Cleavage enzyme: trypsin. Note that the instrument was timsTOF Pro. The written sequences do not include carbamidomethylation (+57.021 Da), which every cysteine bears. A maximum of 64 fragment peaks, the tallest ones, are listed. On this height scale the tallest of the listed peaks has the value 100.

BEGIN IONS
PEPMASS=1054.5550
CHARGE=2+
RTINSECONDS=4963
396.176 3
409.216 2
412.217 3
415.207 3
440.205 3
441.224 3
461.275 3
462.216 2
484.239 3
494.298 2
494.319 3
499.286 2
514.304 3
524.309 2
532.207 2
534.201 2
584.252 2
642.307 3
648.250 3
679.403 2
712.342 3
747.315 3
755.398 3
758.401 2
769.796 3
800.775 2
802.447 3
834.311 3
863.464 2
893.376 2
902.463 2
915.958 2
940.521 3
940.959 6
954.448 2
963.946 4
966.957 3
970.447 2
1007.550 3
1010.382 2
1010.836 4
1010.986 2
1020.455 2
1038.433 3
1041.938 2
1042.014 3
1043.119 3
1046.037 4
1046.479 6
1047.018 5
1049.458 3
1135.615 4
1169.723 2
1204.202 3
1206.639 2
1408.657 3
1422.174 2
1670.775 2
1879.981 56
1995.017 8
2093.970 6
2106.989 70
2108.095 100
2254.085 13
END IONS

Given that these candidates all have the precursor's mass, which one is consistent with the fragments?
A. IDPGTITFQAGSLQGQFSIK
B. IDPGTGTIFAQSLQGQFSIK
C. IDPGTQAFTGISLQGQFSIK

B - IDPGTGTIFAQSLQGQFSIK.

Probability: 99%
Marked peaks:
- 2108.10: precursor
- 1879.98: y18
- 1995.02: y19
- 1046.04: precursor-NH3²⁺
- 1135.62: y10
- 1007.55: y9
- 755.40: b8
- 642.31: b7
- 484.24: b5
- 902.46: b9
- 494.30: y4
- 863.46: y16²⁺
- 1206.64: y11